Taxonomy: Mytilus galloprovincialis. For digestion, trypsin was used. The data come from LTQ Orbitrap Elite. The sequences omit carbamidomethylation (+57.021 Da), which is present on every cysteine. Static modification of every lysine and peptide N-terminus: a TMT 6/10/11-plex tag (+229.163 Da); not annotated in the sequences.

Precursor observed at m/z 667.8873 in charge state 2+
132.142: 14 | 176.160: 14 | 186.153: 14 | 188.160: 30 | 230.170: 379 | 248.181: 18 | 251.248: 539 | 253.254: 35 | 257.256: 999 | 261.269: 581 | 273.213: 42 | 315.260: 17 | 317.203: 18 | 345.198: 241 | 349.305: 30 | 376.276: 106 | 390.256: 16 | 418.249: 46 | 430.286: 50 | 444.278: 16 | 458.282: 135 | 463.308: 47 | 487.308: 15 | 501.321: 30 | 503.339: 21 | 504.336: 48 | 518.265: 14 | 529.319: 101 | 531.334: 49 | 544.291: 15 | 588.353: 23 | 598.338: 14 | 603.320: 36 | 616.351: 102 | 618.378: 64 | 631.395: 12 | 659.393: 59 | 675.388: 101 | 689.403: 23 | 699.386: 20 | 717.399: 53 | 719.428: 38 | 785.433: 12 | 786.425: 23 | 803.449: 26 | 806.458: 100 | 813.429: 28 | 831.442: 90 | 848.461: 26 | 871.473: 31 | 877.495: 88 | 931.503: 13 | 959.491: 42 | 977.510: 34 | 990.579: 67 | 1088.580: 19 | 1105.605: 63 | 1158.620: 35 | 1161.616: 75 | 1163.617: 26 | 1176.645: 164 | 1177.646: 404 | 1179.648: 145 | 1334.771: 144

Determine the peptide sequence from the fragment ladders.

Precursor m/z 667.8873, charge 2+, neutral mass 1333.760 Da.

We read the y series from the C-terminus, starting from water plus a proton (19.018):
y1 376.276: +357.258 = K(+229.16)
y2 504.336: +128.060 = Q
y3 618.378: +114.042 = N
y4 719.428: +101.050 = T
y5 806.458: +87.030 = S
y6 877.495: +71.037 = A
y7 990.579: +113.084 = L/I
From: last y ion; to: whole peptide (MH+); difference: 344.19 = D with the terminal +229.16

b ladder (N-terminus first), start = proton (1.007):
b1 345.198: +344.191 = D with the terminal +229.16
b2 458.282: +113.084 = L/I
b3 529.319: +71.037 = A
b4 616.351: +87.032 = S
b5 717.399: +101.048 = T
b6 831.442: +114.043 = N
Beyond the last b ion, up to the whole peptide (MH+, less water): 485.31 = tentatively K(+229.16) + Q, order unknown

Matched to DLASTNQK, 1333.761 Da calc. Note that the steps do not separate L from I.

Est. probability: 0.99
Labelled peaks: 230.170 intact tag, 317.203 a1, 345.198 b1, 376.276 y1, 430.286 a2, 458.282 b2, 487.308 y2-NH3, 501.321 a3, 504.336 y2, 529.319 b3, 588.353 a4, 598.338 b4-H2O, 616.351 b4, 618.378 y3, 689.403 a5, 699.386 b5-H2O, 717.399 b5, 719.428 y4, 803.449 a6, 806.458 y5, 813.429 b6-H2O, 831.442 b6, 877.495 y6, 990.579 y7, 1334.771 precursor